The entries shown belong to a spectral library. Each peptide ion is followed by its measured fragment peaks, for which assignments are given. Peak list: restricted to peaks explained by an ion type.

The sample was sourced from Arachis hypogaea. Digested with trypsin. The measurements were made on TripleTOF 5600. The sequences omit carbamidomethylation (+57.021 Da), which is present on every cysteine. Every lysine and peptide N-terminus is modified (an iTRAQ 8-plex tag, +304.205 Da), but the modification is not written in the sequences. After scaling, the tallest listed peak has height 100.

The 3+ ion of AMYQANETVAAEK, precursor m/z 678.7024
315.128 13 internal ANE
376.242 84 b1
451.315 100 y1
479.301 28 a2
507.288 92 b2
580.356 32 y2
642.356 25 a3
651.402 29 y3
670.348 38 b3
722.428 40 y4
770.414 16 a4
798.397 32 b4
869.452 28 b5
983.503 23 b6
1112.540 19 b7
1195.594 21 b8-H2O
Estimated probability: 0.99

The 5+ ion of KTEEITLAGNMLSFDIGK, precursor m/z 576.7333
104.052 8 immonium M
243.109 9 internal AGN
303.113 5 internal GNM
350.134 11 internal SFD
451.314 20 y1
508.340 100 y2
621.418 10 y3
703.428 6 b7-H2O++
736.451 6 y4
737.508 20 b1
776.477 6 b9++
820.556 6 b2-H2O
838.563 7 b2
939.607 7 a3
967.601 31 b3
970.559 5 y6
1096.650 84 b4
1209.737 38 b5
1292.775 55 b6-H2O
1310.781 40 b6
1395.861 5 a7
1423.872 15 b7
1494.911 13 b8
1551.899 6 b9
1665.953 21 b10
Estimated probability: 0.99

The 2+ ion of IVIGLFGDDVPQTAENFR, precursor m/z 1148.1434
305.215 15 cleaved tag
418.299 100 b1
436.229 12 y3
489.371 7 a2
517.369 61 b2
630.443 25 b3
800.560 12 b5
947.612 7 b6
962.471 26 y8
1139.624 10 p-NH3++
1176.549 10 y10
1234.680 8 b9
1333.769 12 b10
1348.615 12 y12
1495.693 8 y13
Estimated probability: 0.99